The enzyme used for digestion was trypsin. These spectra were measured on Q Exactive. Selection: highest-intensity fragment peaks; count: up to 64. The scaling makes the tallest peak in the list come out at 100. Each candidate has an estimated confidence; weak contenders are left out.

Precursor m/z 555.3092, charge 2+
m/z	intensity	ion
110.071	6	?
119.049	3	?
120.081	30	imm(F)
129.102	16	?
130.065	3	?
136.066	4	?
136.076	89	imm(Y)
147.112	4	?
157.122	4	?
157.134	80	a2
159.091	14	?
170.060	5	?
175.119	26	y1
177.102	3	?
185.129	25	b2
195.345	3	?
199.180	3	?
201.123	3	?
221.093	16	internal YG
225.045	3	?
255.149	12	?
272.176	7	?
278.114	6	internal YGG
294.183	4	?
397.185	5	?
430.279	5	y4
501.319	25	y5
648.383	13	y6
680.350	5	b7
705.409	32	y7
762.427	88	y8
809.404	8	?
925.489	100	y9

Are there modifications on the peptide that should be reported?
The answer is no.

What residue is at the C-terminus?
R (arginine).

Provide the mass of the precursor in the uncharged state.
Applying (m/z − 1.00728) × 2 yields 1108.604 Da.

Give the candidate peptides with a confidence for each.
AIYGGFAAALR
Match confidence: 0.99